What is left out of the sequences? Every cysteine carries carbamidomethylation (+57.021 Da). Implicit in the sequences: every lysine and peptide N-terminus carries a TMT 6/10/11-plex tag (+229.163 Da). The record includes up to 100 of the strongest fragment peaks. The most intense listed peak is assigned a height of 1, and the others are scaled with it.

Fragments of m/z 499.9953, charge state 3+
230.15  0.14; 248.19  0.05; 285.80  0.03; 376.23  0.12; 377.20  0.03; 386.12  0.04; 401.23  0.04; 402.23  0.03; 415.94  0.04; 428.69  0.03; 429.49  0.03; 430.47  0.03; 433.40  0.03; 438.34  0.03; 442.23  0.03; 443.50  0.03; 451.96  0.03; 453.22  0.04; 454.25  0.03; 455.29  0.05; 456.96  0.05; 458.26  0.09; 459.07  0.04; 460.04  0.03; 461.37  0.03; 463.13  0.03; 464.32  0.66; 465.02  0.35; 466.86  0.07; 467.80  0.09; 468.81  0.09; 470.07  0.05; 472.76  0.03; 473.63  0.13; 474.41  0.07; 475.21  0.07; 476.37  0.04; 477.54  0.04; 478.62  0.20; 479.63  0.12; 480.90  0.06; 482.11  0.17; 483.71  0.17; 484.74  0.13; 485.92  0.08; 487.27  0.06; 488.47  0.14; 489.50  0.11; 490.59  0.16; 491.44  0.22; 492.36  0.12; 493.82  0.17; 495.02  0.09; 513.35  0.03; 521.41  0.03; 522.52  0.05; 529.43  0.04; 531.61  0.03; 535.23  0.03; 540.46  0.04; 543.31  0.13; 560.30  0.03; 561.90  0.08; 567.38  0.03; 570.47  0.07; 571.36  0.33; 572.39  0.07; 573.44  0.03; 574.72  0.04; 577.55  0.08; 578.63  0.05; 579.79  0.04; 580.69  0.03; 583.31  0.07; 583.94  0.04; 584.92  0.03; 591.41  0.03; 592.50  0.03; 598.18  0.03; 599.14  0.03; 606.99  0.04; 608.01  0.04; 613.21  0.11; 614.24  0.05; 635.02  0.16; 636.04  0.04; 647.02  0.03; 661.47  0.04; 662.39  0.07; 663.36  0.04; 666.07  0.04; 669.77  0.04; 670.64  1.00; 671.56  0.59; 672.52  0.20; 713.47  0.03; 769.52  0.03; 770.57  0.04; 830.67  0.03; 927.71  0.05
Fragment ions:
mz,ion
376.23,y1
377.20,y1+i
458.26,b2
464.32,y4²⁺
465.02,b4²⁺
513.35,y2
543.31,a3
561.90,b6²⁺
571.36,b3
572.39,b3+i
927.71,y4
Interpretation: LDLKGHK, 0.75; alternatively VAGNPKPK, 0.05; alternatively something unlisted, 0.20
Another sequence also explains some of the peaks.

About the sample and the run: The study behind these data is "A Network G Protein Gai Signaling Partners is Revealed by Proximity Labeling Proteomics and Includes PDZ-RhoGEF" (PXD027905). Organism of origin: Homo sapiens. The study used BioID2 proximity labeling in intact cells to find proteins that selectively interact with the GTP-bound (active) form of Gαi1. Biotinylated proteins from cells expressing BioID2-tagged Gαi1 constructs, including a constitutively active mutant, were compared by TMT 10-plex quantitative proteomics. All conditions are multiplexed in one pooled, fractionated sample. The digesting enzyme was trypsin. Instrument: Orbitrap Fusion, CID. Fragment m/z values are accurate only to about 0.5.